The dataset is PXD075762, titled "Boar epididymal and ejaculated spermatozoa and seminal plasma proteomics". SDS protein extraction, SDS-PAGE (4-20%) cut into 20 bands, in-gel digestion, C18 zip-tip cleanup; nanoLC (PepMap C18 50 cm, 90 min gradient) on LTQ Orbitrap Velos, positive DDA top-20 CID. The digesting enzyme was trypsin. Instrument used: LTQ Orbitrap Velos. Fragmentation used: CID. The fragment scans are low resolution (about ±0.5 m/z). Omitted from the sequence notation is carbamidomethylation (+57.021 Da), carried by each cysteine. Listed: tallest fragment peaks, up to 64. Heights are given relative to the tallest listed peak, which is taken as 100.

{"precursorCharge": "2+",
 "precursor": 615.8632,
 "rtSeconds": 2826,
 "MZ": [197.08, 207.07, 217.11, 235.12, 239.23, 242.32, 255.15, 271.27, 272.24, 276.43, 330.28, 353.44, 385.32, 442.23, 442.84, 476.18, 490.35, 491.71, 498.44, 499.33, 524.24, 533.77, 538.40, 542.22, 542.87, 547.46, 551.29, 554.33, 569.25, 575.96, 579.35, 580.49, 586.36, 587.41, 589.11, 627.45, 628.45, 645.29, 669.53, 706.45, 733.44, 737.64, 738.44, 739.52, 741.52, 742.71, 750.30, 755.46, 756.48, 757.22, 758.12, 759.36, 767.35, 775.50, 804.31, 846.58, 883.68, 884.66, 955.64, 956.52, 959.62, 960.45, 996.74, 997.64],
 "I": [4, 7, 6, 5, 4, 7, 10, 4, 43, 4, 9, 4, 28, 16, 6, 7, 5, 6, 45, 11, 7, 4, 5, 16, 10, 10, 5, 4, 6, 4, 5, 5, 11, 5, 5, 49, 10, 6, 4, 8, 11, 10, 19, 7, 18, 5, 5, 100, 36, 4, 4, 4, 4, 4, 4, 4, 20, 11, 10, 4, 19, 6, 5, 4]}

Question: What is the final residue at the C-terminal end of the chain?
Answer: Arginine, i.e. R.

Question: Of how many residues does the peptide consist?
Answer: The peptide is 10 residues long.

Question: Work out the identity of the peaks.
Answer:
m/z 272.24: y2
m/z 385.32: y3
m/z 498.44: y4
m/z 627.45: y5
m/z 755.46: y6
m/z 883.68: y7
m/z 442.23: y7^2
m/z 996.74: y8
m/z 235.12: b2
m/z 733.44: b6
m/z 846.58: b7
m/z 959.62: b8
m/z 255.15: y2-NH3
m/z 738.44: y6-NH3
m/z 217.11: b2-H2O
m/z 330.28: b3-H2O
m/z 586.36: b5-H2O
m/z 499.33: y4+i
m/z 628.45: y5+i
m/z 739.52: y6-NH3+i
m/z 756.48: y6+i
m/z 884.66: y7+i
m/z 960.45: b8+i

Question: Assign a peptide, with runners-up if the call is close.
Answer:
1. FSLKQELIPR (confident)

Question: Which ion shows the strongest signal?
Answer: m/z 755.46: y6, the last 6 residues (QELIPR), charge 1+.

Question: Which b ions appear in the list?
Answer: b2, b6, b7 and b8.

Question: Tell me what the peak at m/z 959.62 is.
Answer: mz=959.62; ion=b8; description=the first 8 residues (FSLKQELI), charge 1+

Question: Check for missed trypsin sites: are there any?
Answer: Total missed: 1 (after K4).